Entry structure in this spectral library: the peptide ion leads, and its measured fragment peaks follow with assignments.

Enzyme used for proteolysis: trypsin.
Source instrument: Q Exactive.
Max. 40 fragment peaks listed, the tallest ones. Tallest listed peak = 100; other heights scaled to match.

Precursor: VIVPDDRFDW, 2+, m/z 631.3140
120.081 36 Imm-F
127.039 8
129.102 36
136.076 20
143.118 8
147.077 7
159.092 10 Imm-W
169.097 8
169.133 7 int VP-CO
173.129 27
183.149 18
185.092 7 int PD-CO
185.165 100 a2
187.107 11
188.071 8
195.113 9
197.129 9 int VP
201.123 34
211.144 13
213.085 8 int PD
213.160 82 b2
215.139 10
217.081 7
217.135 7
229.118 10
243.132 8
244.130 13
245.129 7
341.182 7
475.704 11 y7^2
534.231 14 int DDRF
552.239 9
612.388 7
623.292 14 y4
738.320 39 y5
746.310 20 int PDDRFD
764.319 13
853.346 13 y6
950.398 42 y7
1049.463 10 y8
How sure: near certain, 99%

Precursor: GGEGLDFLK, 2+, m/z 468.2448
120.081 92 Imm-F
129.102 82 y1-H2O
130.050 30
130.086 71 y1-NH3
136.076 19
141.066 28
143.118 24 int GL-CO
147.113 100 y1
159.077 31 int GE-CO
169.061 13 int GE-H2O
171.113 28 int GL
173.129 19
175.120 11
183.113 17
187.071 52 int GE
201.123 15 int LD-CO
229.117 13 int LD
233.165 24
235.107 40 int DF-CO
242.186 14 y2-H2O
244.093 23 b3
254.149 17
260.197 74 y2
263.103 43 int DF
282.145 20
286.139 88 int GLD
351.167 13
354.203 11
369.177 10
376.187 23 int LDF
397.172 47
405.213 37
407.265 66 y3
433.208 36 int GLDF
459.300 11
518.300 12
522.292 70 y4
635.378 19 y5
692.398 86 y6
803.431 16 y7-H2O
How sure: near certain, 99%

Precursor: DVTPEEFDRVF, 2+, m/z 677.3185
120.081 32 Imm-F
129.102 20
136.076 9
169.098 8
171.113 9 int TP-CO
183.149 9
185.092 5
187.108 100 a2
195.113 7
197.129 12
199.108 28 int TP
199.181 7
201.123 8 int VT
211.144 9
212.103 6
213.087 7
215.103 49 b2
215.139 25
227.103 28 int PE
243.134 12
268.167 9
316.150 7 b3
325.699 7
338.708 7
351.204 8
356.146 13 int PEE
387.674 7
421.256 24 y3
519.747 12 y8^2
536.283 9 y4
547.325 20
631.900 24
683.351 24 y5
774.344 8 int PEEFDR
781.426 6
794.379 6 y6-H2O
812.394 37 y6
923.429 7 y7-H2O
941.437 31 y7
1038.488 50 y8
How sure: near certain, 99%